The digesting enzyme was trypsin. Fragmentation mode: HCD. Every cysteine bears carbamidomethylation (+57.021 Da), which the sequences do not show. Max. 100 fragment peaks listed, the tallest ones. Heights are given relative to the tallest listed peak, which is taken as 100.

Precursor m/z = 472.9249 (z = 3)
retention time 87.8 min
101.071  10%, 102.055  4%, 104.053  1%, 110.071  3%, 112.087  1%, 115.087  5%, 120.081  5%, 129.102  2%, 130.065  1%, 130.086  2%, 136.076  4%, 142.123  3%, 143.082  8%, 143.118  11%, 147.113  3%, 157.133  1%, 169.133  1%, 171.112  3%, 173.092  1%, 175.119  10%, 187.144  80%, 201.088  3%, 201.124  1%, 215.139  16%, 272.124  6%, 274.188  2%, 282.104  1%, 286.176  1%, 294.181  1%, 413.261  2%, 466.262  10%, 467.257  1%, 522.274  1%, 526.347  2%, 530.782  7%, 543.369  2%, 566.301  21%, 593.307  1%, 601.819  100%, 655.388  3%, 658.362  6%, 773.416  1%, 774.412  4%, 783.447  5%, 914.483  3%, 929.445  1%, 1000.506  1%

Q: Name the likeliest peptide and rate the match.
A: TLAAEMQELRVR
Conf.: very strong

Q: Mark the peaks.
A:
175.119 y1
274.188 y2
543.369 y4
466.262 y7(2+)
530.782 y8(2+)
566.301 y9(2+)
601.819 y10(2+)
658.362 y11(2+)
215.139 b2
286.176 b3
413.261 y3-NH3
526.347 y4-NH3
655.388 y5-NH3
783.447 y6-NH3
914.483 y7-NH3
593.307 y10-NH3(2+)
187.144 a2
115.087 int. AA-CO
143.082 int. AA
173.092 int. AE-CO
201.088 int. AE
272.124 int. AAE
101.071 imm. Q
102.055 imm. E
104.053 imm. M
112.087 imm. R-NH3